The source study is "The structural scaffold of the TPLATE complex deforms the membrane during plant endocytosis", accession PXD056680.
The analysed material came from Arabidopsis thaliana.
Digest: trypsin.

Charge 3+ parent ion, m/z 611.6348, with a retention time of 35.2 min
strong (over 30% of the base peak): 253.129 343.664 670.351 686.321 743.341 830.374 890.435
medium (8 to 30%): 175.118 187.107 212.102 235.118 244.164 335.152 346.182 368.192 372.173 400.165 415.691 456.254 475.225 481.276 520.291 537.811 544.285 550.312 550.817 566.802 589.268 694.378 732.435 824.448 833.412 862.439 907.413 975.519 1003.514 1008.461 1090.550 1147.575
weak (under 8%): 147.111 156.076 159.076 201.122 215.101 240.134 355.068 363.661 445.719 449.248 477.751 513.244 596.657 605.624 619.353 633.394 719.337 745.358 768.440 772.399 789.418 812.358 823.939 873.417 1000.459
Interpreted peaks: {"175.118": "y1 +R", "346.182": "y3 +GN", "475.225": "y4 +E", "589.268": "y5 +N", "686.321": "y6 +P", "343.664": "y6 2+", "743.341": "y7 +G", "372.173": "y7 2+", "830.374": "y8 +S", "415.691": "y8 2+", "456.254": "b3 +RLE[Carbamidomethyl]", "670.351": "b5 +VD", "833.412": "b6 +Y", "890.435": "b7 +G", "445.719": "b7 2+", "1003.514": "b8 +L", "1090.550": "b9 +S", "1147.575": "b10 +G", "335.152": "y6-NH3 2+", "363.661": "y7-NH3 2+", "812.358": "y8-H2O", "873.417": "b7-NH3", "862.439": "a7", "975.519": "a8", "605.624": "precursor-H2O 3+", "187.107": "int VD-CO", "201.122": "int LS", "212.102": "int PN", "215.101": "int VD"}
Putative IDs:
  RLE[Carbamidomethyl]VDYGLSGPNEGNR (prob. 0.35)
  [Carbamidomethyl]-RLEVDYGLSGPNEGNR (prob. 0.30)